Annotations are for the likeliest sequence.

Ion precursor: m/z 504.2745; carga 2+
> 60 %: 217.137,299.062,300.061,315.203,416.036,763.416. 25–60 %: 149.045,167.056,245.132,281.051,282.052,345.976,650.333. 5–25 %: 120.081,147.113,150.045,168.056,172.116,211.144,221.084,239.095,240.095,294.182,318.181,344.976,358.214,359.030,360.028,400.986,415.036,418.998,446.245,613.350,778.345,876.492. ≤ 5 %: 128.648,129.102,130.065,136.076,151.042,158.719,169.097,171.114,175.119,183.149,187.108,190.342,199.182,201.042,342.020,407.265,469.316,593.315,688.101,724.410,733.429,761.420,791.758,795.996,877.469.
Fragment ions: 120.081 = immonium F | 129.102 = y1-H2O | 147.113 = y1 | 217.137 = a2 | 245.132 = b2 | 315.203 = y3 | 318.181 = internal LGF | 358.214 = b3 | 446.245 = y4 | 593.315 = y5 | 650.333 = y6 | 763.416 = y7 | 876.492 = y8
Call: MLLGFMPAK
Confidence in the match: firm, 99%
Chemical formula: C47H78N10O10S2
Calculated monoisotopic mass: 1006.5344 Da
Mass error: +0.1 ppm
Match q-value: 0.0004

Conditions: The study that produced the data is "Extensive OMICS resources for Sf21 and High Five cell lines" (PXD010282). The study's record names Spodoptera frugiperda and Trichoplusia ni. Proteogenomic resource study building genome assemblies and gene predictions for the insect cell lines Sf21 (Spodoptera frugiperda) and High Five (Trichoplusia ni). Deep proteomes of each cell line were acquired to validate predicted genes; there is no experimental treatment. Sample details: strain: High Five; material: cells; extract: tryptic peptides, high pH reversed-phase prefractionated; method: MaxQuant Andromeda peak list, HCD FTMS. Digestion was done with trypsin. Fragments with a clear isotope pattern were recalculated as singly charged ions.